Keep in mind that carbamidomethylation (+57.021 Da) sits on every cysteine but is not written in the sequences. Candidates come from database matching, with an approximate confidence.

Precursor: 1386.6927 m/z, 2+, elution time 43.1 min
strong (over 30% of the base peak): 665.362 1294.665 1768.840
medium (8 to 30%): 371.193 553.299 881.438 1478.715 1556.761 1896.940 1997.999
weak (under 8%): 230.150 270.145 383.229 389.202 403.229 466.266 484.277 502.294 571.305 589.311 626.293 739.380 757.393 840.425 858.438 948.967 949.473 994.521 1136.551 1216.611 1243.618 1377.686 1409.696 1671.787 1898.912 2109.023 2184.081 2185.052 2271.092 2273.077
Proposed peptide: TSVTLSWTKPDFDGGSVITDYVVER
Chance of being right: 0.99
Calculated monoisotopic mass: 2771.3654 Da; Share of listed intensity explained: 85%; Cleavages seen: 15 of 24; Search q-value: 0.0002
What each peak is: 403.229 y3, 665.362 y5, 881.438 y7, 994.521 y8, 1294.665 y12, 1409.696 y13, 1556.761 y14, 1671.787 y15, 1768.840 y16, 1896.940 y17, 948.967 y17++, 1997.999 y18, 2184.081 y19, 389.202 b4, 502.294 b5, 589.311 b6, 1216.611 b11, 1478.715 b13, 2271.092 b21, 270.145 b3-H2O, 371.193 b4-H2O, 484.277 b5-H2O, 571.305 b6-H2O, 757.393 b7-H2O, 858.438 b8-H2O, 1377.686 parent-H2O++, 230.150 internal TK, 949.473 y17++ 13C

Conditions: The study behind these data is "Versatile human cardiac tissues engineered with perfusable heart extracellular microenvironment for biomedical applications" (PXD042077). The biological source of the sample is Sus scrofa domesticus. Experimental condition: material: decellularized heart extracellular matrix hydrogel. The digesting enzyme was trypsin. Mass spectrometer: Q Exactive HF. Fragmentation method: HCD.